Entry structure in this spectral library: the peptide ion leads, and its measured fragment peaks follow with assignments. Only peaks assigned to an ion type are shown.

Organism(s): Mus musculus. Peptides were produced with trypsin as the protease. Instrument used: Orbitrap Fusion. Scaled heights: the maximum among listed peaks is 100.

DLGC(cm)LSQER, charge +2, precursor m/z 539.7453
175.1201 14 y1
201.1248 94 a2
229.1200 22 b2
286.1420 9 b3
519.2571 31 y4
632.3404 27 y5
793.3536 13 y6
850.3781 100 y7
Confidence: 0.99

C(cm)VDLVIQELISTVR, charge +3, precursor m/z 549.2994
229.1203 14 internal-DL
233.0961 20 a2
274.1899 17 y2
376.1211 42 b3
462.2709 100 y4
464.2687 20 y8-H2O^2+
489.2077 56 b4
575.3563 75 y5
588.2748 46 b5
688.4411 44 y6
817.4835 59 y7
945.5500 21 y8
Confidence: 0.99

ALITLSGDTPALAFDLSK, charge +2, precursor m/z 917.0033
173.1295 11 internal-LS-CO
185.1292 30 b2
201.1245 19 internal-LS
215.1409 27 internal-IT
227.1774 12 internal-LI
298.2124 17 b3
381.2544 58 b4-H2O
399.2653 38 b4
494.3384 15 b5-H2O
609.3263 17 y5
680.3672 24 y6
793.4627 19 y7
961.5461 50 y9
1062.5868 37 y10
1177.6255 20 y11
1234.6406 63 y12
1321.6749 100 y13
1434.7670 28 y14
1535.8096 20 y15
Confidence: 0.99

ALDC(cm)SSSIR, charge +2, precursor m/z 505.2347
157.1347 65 a2
175.1201 22 y1
185.1299 17 b2
201.1255 4 internal-SI
229.1200 6 internal-LD
249.0558 5 internal-C(cm)S
300.1579 7 b3
462.2693 9 y4
549.3065 20 y5
710.3179 39 y6
807.3308 4 y7-H2O
825.3450 100 y7
938.4216 3 y8
Confidence: 0.99